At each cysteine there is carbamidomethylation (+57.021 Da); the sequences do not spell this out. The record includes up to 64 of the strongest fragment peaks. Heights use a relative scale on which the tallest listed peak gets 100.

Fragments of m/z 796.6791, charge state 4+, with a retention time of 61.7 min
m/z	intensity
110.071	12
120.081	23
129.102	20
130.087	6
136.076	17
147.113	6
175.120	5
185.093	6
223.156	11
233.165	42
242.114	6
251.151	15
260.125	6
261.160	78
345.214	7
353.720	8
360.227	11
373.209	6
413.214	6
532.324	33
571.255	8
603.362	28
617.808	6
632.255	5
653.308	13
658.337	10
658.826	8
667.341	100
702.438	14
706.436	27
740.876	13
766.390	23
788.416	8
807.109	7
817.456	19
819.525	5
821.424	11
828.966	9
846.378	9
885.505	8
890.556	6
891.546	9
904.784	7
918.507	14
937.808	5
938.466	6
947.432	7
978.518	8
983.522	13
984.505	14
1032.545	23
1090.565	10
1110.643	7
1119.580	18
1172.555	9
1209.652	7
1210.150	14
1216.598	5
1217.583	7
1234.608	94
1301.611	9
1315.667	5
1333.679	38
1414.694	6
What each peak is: {"y1": 147.113, "y3": 413.214, "y7": 821.424, "y10": 1172.555, "y11": 1301.611, "y12": 1414.694, "y17++": 983.522, "y21++": 1209.652, "y26+++": 978.518, "b2": 251.151, "b6": 653.308, "b7": 766.390, "b10": 1090.565, "b15++": 828.966, "b16++": 885.505, "y1-H2O": 129.102, "y1-NH3": 130.087, "a2": 223.156, "immonium H": 110.071, "immonium Y": 136.076, "y21++ isotope": 1210.150}
Candidate peptides:
- HLMAAEIPNIKPDILIIESTYGTHIHEK - 90%
Chemical formula: C144H231N37O42S; Theoretical neutral mass: 3182.6798 Da; Matched intensity: 23%; From protein: Cleavage and polyadenylation specificity factor subunit 3 (CPSF3, Q9UKF6); Position in protein: 187-214; Residues the ladder does not order: H1-L2, M3-E6, P8-I10, P12-L15, S19-Y21, G22-I25, H26-E27

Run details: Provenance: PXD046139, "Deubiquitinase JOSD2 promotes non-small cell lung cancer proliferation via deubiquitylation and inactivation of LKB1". The sample analysed here came from Homo sapiens. The sample: material: cell lysate affinity pull-down. enzyme=trypsin. Spectra were acquired by HCD fragmentation; the instrument was Q Exactive Plus.